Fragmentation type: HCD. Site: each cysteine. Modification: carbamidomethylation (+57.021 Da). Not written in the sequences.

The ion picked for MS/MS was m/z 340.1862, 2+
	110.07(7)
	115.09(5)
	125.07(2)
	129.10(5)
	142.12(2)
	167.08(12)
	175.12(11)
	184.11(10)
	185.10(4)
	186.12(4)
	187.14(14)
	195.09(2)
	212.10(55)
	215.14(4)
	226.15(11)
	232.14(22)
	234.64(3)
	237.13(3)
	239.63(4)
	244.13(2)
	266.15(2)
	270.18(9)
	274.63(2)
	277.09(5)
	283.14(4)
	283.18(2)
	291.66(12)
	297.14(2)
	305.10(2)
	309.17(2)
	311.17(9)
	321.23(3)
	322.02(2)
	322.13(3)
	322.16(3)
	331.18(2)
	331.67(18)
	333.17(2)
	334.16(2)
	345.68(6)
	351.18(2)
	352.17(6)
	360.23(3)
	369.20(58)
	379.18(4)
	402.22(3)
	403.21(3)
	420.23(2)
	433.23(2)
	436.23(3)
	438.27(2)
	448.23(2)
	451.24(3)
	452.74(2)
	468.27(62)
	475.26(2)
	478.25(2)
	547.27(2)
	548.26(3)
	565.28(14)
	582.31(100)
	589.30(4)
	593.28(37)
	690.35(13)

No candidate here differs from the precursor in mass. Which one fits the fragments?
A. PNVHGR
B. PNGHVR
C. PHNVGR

Answer A: PNVHGR. Count of matched b and y ions: 10 for A, 6 for B and 5 for C.

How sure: 98%
Peaks accounted for: 110.07 imm. H; 175.12 y1; 184.11 a2; 195.09 int(HG); 212.10 b2; 232.14 y2; 234.64 y4++; 237.13 int(VH); 283.14 y5-NH3++; 283.18 a3; 291.66 y5++; 311.17 b3; 331.18 precursor-H2O++; 331.67 precursor-NH3++; 351.18 int(NVH); 352.17 y3-NH3; 369.20 y3; 420.23 a4; 448.23 b4; 451.24 y4-NH3; 468.27 y4; 565.28 y5-NH3; 582.31 y5